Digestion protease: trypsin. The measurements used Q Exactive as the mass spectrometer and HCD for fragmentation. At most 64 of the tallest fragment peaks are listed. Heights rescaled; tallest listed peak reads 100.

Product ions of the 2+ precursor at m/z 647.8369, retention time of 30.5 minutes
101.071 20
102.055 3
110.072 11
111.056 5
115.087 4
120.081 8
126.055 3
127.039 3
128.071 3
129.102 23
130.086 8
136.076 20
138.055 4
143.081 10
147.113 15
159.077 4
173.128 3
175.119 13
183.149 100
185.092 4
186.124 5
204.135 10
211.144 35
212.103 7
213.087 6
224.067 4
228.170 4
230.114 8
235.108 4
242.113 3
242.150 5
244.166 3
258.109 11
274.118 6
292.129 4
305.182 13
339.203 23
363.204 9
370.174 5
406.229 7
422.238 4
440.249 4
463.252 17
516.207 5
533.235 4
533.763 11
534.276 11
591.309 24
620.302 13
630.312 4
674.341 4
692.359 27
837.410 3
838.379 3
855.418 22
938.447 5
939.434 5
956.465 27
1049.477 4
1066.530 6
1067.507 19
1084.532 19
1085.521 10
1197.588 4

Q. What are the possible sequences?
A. PIQTYTGAGTTGK [0.99]

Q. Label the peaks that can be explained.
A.
| m/z | ion |
|---|---|
| 101.071 | imm Q |
| 129.102 | y1-H2O |
| 130.086 | y1-NH3 |
| 136.076 | imm Y |
| 147.113 | y1 |
| 159.077 | int. TG |
| 183.149 | a2 |
| 186.124 | y2-H2O |
| 204.135 | y2 |
| 211.144 | b2 |
| 212.103 | int. QT-H2O |
| 230.114 | int. QT |
| 242.150 | int. IQ |
| 305.182 | y3 |
| 339.203 | b3 |
| 406.229 | y4 |
| 422.238 | b4-H2O |
| 440.249 | b4 |
| 463.252 | y5 |
| 533.763 | y11-H2O++ |
| 591.309 | y7 |
| 674.341 | y8-H2O |
| 692.359 | y8 |
| 837.410 | y9-H2O |
| 855.418 | y9 |
| 938.447 | y10-H2O |
| 939.434 | y10-NH3 |
| 956.465 | y10 |
| 1066.530 | y11-H2O |
| 1067.507 | y11-NH3 |
| 1084.532 | y11 |

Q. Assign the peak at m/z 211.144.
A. m/z 211.144 represents b2, namely the first 2 residues (PI), charge 1+.

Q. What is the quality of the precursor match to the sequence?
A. Referenced to the computed m/z of 647.8355, the error is +2.1 ppm.

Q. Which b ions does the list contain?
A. b2, b3 and b4.

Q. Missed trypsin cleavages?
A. None.